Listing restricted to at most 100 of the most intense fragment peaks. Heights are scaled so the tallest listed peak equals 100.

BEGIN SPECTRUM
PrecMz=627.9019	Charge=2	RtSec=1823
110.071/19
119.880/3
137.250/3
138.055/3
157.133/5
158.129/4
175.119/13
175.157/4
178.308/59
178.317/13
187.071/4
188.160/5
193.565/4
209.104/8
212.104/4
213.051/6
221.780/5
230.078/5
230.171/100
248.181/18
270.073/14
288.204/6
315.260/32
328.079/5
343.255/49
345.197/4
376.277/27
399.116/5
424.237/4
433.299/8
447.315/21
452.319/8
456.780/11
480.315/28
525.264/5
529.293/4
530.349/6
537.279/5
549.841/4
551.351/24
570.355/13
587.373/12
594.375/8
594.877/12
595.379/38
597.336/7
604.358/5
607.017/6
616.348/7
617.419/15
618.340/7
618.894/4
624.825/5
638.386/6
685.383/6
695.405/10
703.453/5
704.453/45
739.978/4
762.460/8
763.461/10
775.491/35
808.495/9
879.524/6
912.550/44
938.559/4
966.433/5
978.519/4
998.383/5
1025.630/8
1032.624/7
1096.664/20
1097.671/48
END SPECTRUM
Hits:
- (+229.16)-IHASGIAK(+229.16) | 0.99
Mods: a TMT 6/10/11-plex tag on the N-terminus and a TMT 6/10/11-plex tag on K8 | Formula: C51[13C]8H101N13[15N]2O14 | Calculated monoisotopic mass: 1253.7862 Da | Measured neutral mass: 1253.789 Da | Order taken from the database: none
Identified fragments:
  110.07 imm. H
  230.17 whole tag
  315.26 a1
  343.26 b1
  376.28 y1
  447.32 y2
  452.32 a2
  456.78 y7++
  480.32 b2
  551.35 b3
  617.42 y4
  618.89 precursor-H2O++
  638.39 b4
  695.41 b5
  704.45 y5
  775.49 y6
  808.50 b6
  879.52 b7
  912.55 y7

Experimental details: Species sampled: Arabidopsis thaliana. The sample: strain: Col-4; material: seedlings; genotype: wild type; medium: half-strength Murashige and Skoog, 1% sucrose, agar; fraction: 5. Protein cleavage by trypsin. These are HCD spectra acquired on Orbitrap Fusion Lumos.